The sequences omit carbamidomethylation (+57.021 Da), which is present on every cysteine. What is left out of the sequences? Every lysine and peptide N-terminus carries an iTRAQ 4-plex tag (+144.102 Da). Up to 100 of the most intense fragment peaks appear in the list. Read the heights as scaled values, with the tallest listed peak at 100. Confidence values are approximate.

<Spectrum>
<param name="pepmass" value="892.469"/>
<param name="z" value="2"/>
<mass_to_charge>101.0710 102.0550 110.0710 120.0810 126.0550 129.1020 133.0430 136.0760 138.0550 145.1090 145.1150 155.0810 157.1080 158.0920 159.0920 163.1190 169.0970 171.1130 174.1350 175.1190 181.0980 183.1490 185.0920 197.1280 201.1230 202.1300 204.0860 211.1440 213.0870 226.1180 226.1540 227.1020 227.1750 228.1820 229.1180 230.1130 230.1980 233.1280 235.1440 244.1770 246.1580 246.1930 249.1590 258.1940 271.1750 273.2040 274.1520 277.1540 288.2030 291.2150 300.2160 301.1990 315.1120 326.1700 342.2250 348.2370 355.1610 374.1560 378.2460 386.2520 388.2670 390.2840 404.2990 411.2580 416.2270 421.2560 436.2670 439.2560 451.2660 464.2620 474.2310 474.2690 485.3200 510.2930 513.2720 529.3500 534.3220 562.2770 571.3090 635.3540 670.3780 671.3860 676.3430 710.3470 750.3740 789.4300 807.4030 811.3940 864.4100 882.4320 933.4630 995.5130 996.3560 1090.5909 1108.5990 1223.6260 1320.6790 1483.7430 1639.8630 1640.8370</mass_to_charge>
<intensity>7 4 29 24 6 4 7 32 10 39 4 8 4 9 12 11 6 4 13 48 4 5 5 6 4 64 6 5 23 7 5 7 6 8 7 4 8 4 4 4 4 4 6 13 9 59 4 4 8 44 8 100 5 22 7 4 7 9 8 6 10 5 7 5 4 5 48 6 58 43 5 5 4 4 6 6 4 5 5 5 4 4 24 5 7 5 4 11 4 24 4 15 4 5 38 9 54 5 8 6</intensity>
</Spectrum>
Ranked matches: {"GVYPDLLATSGDYLR": "very high, 99%"}
PTMs: only the fixed ones; Backbone bonds with an ion: 12 of 14; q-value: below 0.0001; Protein: DDB1- and CUL4-associated factor 7 (Dcaf7, P61963); Protein positions: 82-96
Peak identities: 136.0760 [imm(Y)] | 145.1090 [whole tag] | 157.1080 [y1-H2O] | 158.0920 [y1-NH3] | 174.1350 [a1] | 175.1190 [y1] | 185.0920 [internal-PD-CO] | 201.1230 [internal-DL-CO] | 202.1300 [b1] | 213.0870 [internal-PD] | 227.1750 [internal-LL] | 229.1180 [internal-DL] | 249.1590 [internal-YL-CO] | 271.1750 [y2-NH3] | 273.2040 [a2] | 277.1540 [internal-YL] | 288.2030 [y2] | 301.1990 [b2] | 326.1700 [internal-PDL] | 436.2670 [a3] | 439.2560 [internal-PDLL] | 451.2660 [y3] | 464.2620 [b3] | 510.2930 [internal-PDLLA] | 676.3430 [b5] | 710.3470 [y6] | 789.4300 [b6] | 811.3940 [y7] | 882.4320 [y8] | 995.5130 [y9] | 1090.5909 [y10-H2O] | 1108.5990 [y10] | 1223.6260 [y11] | 1320.6790 [y12] | 1483.7430 [y13]

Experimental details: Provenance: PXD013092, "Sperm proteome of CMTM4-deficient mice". The specimen is from Mus musculus. Sample details: material: sperm; itraq mix: Cmtm4 knockout and wild type. Enzyme: trypsin. Instrument = Q Exactive.